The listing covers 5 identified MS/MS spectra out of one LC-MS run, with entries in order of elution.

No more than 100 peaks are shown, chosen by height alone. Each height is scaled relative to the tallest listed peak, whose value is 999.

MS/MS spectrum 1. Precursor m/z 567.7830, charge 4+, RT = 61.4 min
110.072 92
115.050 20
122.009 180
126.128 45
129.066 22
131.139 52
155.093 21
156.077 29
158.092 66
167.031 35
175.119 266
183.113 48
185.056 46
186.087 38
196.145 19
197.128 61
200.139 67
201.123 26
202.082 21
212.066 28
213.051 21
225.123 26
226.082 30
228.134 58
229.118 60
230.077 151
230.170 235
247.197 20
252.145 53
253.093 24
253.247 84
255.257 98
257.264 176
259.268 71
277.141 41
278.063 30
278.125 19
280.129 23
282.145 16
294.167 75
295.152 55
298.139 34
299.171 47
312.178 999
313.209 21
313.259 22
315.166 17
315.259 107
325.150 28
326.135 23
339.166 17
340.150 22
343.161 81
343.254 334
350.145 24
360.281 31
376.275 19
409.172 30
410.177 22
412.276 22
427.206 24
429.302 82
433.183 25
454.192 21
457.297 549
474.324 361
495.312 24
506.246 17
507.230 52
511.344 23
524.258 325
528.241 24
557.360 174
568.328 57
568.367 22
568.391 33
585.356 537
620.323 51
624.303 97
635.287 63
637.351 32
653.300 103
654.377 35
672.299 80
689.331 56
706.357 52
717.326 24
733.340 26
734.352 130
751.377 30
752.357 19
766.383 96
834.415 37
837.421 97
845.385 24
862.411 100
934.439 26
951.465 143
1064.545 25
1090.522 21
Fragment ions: y1 +R = 175.119, y2 +H = 312.178, y3 +D = 427.206, y4 +P = 524.258, y5 +E = 653.300, y6 +L = 766.383, y7 +A = 837.421, y8 +N = 951.465, y9 +I = 1064.545, b1 +[+229.1629]-L = 343.254, b2 +N = 457.297, b3 +Q = 585.356, b4 +C[+45.9877] = 734.352, b5 +Q = 862.411, b7 +LD = 1090.522, y1-NH3 = 158.092, y2-H2O = 294.167, y2-NH3 = 295.152, y4-H2O = 506.246, y4-NH3 = 507.230, y5-H2O = 635.287, y8-NH3 = 934.439, b4-NH3 = 717.326, b5-NH3 = 845.385, a1 = 315.259, a2 = 429.302, a3 = 557.360, a4 = 706.357, a5 = 834.415, NA internal = 186.087, NI-CO internal = 200.139, LD-CO internal = 201.123, DN-CO internal = 202.082, NI internal = 228.134, LD internal = 229.118, DN internal = 230.077, DH internal = 253.093, QC[+45.9877] internal = 278.063, INA internal = 299.171, LDN internal = 343.161, PDH internal = 350.145, H immonium = 110.072, tag ion = 230.170, tag reporter = 126.128, tag reporter = 131.139
Candidates: {"[+229.1629]-LNQC[+45.9877]QLDNINALEPDHR": "highly likely"}
Neutral mass: 2267.103 Da

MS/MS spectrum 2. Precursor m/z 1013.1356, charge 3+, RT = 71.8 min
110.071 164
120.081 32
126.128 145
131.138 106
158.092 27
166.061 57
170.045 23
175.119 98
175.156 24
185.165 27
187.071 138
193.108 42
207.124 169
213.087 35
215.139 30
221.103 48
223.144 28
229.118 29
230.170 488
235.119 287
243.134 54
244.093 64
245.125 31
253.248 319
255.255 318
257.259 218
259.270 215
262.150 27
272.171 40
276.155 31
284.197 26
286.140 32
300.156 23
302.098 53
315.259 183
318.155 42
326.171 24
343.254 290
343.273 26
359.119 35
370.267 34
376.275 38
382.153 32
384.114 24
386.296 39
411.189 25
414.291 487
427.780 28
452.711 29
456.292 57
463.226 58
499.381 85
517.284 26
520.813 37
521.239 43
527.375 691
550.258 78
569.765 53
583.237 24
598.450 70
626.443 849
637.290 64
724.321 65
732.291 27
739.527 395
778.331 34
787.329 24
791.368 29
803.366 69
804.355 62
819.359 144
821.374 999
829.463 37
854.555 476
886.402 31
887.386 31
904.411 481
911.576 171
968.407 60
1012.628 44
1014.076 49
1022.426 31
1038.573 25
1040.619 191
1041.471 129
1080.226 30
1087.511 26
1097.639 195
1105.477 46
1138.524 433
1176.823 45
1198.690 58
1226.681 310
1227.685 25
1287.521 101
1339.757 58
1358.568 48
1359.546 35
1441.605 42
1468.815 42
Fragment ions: y1 +R = 175.119, y2 +S = 262.150, y4 +SN = 463.226, y5 +S = 550.258, y6 +S = 637.290, y7 +S = 724.321, y8 +P = 821.374, y8^2 = 411.189, y9 +M[+15.9949] = 968.407, y10 +H = 1105.477, b1 +[+229.1629]-I = 343.254, b2 +A = 414.291, b3 +L = 527.375, b4 +V = 626.443, b5 +I = 739.527, b6 +D = 854.555, b7 +G = 911.576, b8 +E = 1040.619, b9 +G = 1097.639, b10 +E = 1226.681, b11 +L = 1339.757, b12 +E = 1468.815, y1-NH3 = 158.092, y2-NH3 = 245.125, y8-H2O = 803.366, y8-NH3 = 804.355, y9-CH4SO = 904.411, y10-CH4SO = 1041.471, y11-CH4SO = 1138.524, y12-CH4SO = 1287.521, a1 = 315.259, a2 = 386.296, a3 = 499.381, a4 = 598.450, a8 = 1012.628, a10 = 1198.690, GE internal = 187.071, PH-CO internal = 207.124, EL-CO internal = 215.139, ID internal = 229.118, PH internal = 235.119, EL internal = 243.134, GEG internal = 244.093, ALV internal = 284.197, IDG internal = 286.140, GEL internal = 300.156, DGE internal = 302.098, DGEG internal = 359.119, PHM[+15.9949] internal = 382.153, C[+45.9877]PH internal = 384.114, H immonium = 110.071, tag ion = 230.170, tag reporter = 126.128, tag reporter = 131.138, b10+i = 1227.685
Candidates: {"[+229.1629]-IALVIDGEGELEM[+15.9949]AC[+45.9877]PHM[+15.9949]PSSSSNSR": "highly likely"}
Organism: Pisum sativum
Neutral mass: 3036.385 Da

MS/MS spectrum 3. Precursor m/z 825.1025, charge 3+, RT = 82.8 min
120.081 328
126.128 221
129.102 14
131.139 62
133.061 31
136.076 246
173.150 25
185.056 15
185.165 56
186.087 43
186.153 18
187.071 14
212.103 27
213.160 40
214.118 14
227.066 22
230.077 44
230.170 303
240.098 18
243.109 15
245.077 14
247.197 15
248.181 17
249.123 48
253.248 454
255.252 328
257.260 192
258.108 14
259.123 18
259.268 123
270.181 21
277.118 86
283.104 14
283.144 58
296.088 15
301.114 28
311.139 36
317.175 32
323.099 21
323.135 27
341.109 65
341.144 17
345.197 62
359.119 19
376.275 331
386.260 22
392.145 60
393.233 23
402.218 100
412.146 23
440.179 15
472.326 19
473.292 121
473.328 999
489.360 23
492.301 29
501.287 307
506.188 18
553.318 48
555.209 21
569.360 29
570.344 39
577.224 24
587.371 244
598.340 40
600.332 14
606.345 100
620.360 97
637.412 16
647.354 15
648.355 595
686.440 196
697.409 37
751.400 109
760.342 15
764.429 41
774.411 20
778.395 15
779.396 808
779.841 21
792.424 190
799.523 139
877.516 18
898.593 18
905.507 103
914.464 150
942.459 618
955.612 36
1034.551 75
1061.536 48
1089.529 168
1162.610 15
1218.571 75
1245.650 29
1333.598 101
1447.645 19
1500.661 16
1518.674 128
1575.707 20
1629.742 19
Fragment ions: y1 +K[+229.1629] = 376.275, y2 +P = 473.328, y3 +N = 587.371, y4 +V = 686.440, y5 +I = 799.523, y6 +V = 898.593, y7 +G = 955.612, b1 +[+229.1629]-D = 345.197, b2 +G = 402.218, b3 +V = 501.287, b4 +F = 648.355, b5 +M = 779.396, b6 +Y = 942.459, b7 +F = 1089.529, b8 +E = 1218.571, b9 +D = 1333.598, b10 +N = 1447.645, b11 +A = 1518.674, b12 +G = 1575.707, y3-H2O = 569.360, y3-NH3 = 570.344, b11-H2O = 1500.661, a3 = 473.292, a4 = 620.360, a5 = 751.400, a6 = 914.464, a7 = 1061.536, VI-CO internal = 185.165, NA internal = 186.087, NP internal = 212.103, VI internal = 213.160, VN internal = 214.118, ED-H2O internal = 227.066, DN internal = 230.077, NAG internal = 243.109, ED internal = 245.077, FE-CO internal = 249.123, GVI internal = 270.181, FE internal = 277.118, YF-CO internal = 283.144, DNA internal = 301.114, YF internal = 311.139, EDN-H2O internal = 341.109, EDN internal = 359.119, FED internal = 392.145, YFE internal = 440.179, FEDN internal = 506.188, YFED internal = 555.209, F immonium = 120.081, Y immonium = 136.076, tag ion = 230.170, tag reporter = 126.128, tag reporter = 131.139
Candidates: {"[+229.1629]-DGVFMYFEDNAGVIVNPK[+229.1629]": "almost certain"}
Backbone bonds with an ion: 17 of 17
Organism: Pisum sativum
Neutral mass: 2472.286 Da
Residues the ladder does not order: none

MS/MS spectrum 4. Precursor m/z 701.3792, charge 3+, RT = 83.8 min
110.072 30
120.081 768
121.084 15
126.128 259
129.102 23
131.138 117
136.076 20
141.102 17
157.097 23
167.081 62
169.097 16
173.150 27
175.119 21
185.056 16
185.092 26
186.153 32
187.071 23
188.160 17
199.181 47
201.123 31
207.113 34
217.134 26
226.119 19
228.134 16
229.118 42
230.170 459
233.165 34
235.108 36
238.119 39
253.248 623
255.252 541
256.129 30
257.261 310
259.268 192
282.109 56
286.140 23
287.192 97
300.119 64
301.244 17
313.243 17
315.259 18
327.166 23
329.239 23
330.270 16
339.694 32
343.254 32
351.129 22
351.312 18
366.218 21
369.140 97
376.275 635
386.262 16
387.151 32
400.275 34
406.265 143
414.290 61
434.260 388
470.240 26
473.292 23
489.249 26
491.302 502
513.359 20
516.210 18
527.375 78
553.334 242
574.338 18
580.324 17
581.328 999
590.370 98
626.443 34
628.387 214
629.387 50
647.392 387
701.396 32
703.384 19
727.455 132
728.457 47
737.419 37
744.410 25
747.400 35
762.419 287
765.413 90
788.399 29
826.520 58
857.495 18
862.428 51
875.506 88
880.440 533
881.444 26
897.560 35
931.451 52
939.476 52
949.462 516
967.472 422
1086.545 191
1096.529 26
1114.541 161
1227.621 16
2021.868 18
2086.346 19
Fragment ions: y1 +K[+229.1629] = 376.275, y2 +D = 491.302, y3 +V = 590.370, y4 +G = 647.392, y5 +D = 762.419, y6 +L = 875.506, b1 +[+229.1629]-G = 287.192, b2 +F = 434.260, b3 +F = 581.328, b5 +PS = 765.413, b6 +D = 880.440, b7 +S = 967.472, b8 +F = 1114.541, b9 +L = 1227.621, y2-H2O = 473.292, y5-H2O = 744.410, y6-H2O = 857.495, b5-H2O = 747.400, b6-H2O = 862.428, b7-H2O = 949.462, b8-H2O = 1096.529, a2 = 406.265, a3 = 553.334, a5 = 737.419, a7 = 939.476, a8 = 1086.545, GV-CO internal = 129.102, GV internal = 157.097, PS-H2O internal = 167.081, PS internal = 185.092, LD-CO internal = 201.123, SF-CO internal = 207.113, LD internal = 229.118, SF internal = 235.108, PSD-H2O internal = 282.109, LDG internal = 286.140, PSD internal = 300.119, PSDS internal = 387.151, F immonium = 120.081, tag ion = 230.170, tag reporter = 126.128, tag reporter = 131.138, F immonium+i = 121.084, b6+i = 881.444
Candidates: {"[+229.1629]-GFFPSDSFLLDGVDK[+229.1629]": "almost certain"}
Backbone bonds with an ion: 13 of 14
Organism: Pisum sativum
Neutral mass: 2101.116 Da
Residues the ladder does not order: P4-S5
Probable second peptide in the scan: [+229.1629]-VALDVVAPSAALPPFGAVQEM[+15.9949]DK[+229.1629], charge 4, m/z 700.64; its peaks: b2 = 400.275, b3 = 513.359, b4 = 628.387, b5 = 727.455, b6 = 826.520, b7 = 897.560

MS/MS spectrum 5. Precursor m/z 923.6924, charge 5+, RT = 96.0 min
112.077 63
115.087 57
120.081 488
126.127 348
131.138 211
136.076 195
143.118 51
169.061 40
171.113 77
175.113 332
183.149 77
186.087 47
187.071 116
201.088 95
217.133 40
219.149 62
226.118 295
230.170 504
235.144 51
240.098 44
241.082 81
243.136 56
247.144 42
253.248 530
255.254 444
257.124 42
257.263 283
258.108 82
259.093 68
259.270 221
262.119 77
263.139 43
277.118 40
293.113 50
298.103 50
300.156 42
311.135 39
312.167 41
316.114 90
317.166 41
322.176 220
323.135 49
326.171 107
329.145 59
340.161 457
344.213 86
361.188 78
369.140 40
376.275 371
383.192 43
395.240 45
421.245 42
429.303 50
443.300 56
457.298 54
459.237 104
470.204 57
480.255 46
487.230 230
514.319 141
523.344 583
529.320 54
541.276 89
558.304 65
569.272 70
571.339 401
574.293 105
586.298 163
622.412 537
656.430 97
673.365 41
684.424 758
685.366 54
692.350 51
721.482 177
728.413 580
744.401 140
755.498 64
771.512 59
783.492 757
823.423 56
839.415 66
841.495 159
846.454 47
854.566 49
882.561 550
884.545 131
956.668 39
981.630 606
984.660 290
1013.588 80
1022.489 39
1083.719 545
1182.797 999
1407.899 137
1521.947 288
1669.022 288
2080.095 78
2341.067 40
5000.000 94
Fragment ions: y5 = 574.293, y6 +V = 673.365, y7 +A = 744.401, y9 +YD = 1022.489, y16 = 2080.095, b1 +[+229.1629]-N = 344.213, b2 +L = 457.298, b3 +G = 514.319, b5 +VD = 728.413, b6 +L = 841.495, a2 = 429.303, F immonium = 120.081, Y immonium = 136.076, tag ion = 230.170, tag reporter = 126.127, tag reporter = 131.138
Candidates: {"[+229.1629]-NLGVDLPIDYTK[+229.1629]ENFEDLPEK[+229.1629]FDVIYDAVGQVDR": "highly likely"}
Backbone bonds with an ion: 10 of 33
Organism: Pisum sativum
Neutral mass: 4613.426 Da
Residues the ladder does not order: V4-D5, P7-L18, P19-I25, Y26-D27, G30-R34

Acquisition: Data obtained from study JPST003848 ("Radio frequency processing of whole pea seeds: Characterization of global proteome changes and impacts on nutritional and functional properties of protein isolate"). The sample is from Lathyrus oleraceus subsp. oleraceus. The sample: material: seed protein isolate. Enzyme: trypsin. Instrument | Q Exactive.